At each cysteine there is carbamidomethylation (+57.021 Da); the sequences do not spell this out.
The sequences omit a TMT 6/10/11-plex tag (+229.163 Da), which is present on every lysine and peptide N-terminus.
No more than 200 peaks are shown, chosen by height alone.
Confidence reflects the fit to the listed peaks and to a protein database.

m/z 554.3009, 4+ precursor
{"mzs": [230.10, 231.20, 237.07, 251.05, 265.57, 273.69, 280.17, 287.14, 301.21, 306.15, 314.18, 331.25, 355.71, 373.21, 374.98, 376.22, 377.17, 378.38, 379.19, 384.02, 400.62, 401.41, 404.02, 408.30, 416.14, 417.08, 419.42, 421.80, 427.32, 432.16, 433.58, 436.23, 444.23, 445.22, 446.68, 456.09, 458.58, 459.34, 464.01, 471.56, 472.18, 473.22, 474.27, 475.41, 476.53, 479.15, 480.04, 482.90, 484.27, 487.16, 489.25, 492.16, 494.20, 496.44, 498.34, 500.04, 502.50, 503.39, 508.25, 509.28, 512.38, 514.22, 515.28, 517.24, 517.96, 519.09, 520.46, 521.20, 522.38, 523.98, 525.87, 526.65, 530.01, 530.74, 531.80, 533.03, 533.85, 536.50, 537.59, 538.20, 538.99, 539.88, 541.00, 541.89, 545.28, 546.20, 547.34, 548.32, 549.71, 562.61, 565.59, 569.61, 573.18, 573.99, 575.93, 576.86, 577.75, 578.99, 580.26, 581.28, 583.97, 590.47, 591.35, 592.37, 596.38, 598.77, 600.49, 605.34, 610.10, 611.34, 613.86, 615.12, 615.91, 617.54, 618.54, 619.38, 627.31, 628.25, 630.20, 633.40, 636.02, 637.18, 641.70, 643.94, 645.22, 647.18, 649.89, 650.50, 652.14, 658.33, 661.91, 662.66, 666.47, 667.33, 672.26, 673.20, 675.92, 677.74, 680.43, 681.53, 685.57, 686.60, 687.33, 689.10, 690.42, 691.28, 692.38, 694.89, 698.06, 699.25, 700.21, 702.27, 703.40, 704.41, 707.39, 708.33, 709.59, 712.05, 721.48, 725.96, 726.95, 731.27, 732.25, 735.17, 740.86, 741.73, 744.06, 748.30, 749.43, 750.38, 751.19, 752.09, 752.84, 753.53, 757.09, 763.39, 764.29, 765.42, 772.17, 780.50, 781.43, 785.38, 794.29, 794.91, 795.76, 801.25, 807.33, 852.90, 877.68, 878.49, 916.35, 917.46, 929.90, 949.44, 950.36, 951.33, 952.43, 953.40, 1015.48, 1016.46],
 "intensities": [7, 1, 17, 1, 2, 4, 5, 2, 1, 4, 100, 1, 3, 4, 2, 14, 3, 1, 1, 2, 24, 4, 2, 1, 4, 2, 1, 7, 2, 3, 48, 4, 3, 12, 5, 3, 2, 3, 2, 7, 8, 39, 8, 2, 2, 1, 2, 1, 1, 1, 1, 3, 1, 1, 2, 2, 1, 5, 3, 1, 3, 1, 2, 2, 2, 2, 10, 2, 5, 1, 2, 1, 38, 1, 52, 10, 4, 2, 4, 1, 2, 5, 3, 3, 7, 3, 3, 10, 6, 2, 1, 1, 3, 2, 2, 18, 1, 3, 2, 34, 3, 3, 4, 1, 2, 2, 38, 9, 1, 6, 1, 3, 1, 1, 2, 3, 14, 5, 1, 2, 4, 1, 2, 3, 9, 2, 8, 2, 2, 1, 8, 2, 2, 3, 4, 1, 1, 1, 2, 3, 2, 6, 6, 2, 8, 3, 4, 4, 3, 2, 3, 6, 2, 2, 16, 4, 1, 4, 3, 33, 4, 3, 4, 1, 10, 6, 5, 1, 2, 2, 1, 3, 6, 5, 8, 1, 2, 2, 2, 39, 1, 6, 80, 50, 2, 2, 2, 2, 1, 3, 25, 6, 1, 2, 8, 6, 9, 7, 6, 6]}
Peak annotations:
376.22	y(1) +K
473.22	y(2) +P
237.07	y(2)(2+)
627.31	y(4) +PG
314.18	y(4)(2+)
531.80	y(9)(2+)
600.49	y(10)(2+) +H
400.62	y(10)(3+)
649.89	y(11)(2+) +V
433.58	y(11)(3+)
707.39	y(12)(2+) +D
472.18	y(12)(3+)
445.22	b(2) +SQ
702.27	b(4) +PC
916.35	b(6) +VD
1015.48	b(7) +V
576.86	b(8)(2+) +H
605.34	b(9)(2+) +G
725.96	b(12)(2+) +LGA
794.29	b(13)(2+) +H
530.01	b(13)(3+)
581.28	b(15)(3+) +PG
377.17	y(1)+i
474.27	y(2)+i
628.25	y(4)+i
703.40	b(4)+i
917.46	b(6)+i
Candidate sequences:
#1 SQPCVDVHGLGAHPGPK [high]
Modified residues: only the fixed ones | Chemical formula: C91[13C]8H158N26[15N]2O27S | Calculated monoisotopic mass: 2213.1781 Da | Explained intensity: 52% | Backbone bonds with an ion: 11 of 16 | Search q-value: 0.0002 | Protein: Junctional cadherin 5-associated protein (JCAD, Q9P266) | Location: 782-798 | Taxon: Homo sapiens | Order taken from the database: S1-Q2, P3-C4, L10-A12, P14-G15

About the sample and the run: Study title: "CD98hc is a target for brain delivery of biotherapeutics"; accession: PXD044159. The biological material was derived from Homo sapiens. Proteins were proteolysed with trypsin. MS instrument: Orbitrap Fusion | fragmentation: CID. Expect fragment mass errors of up to 0.5 m/z.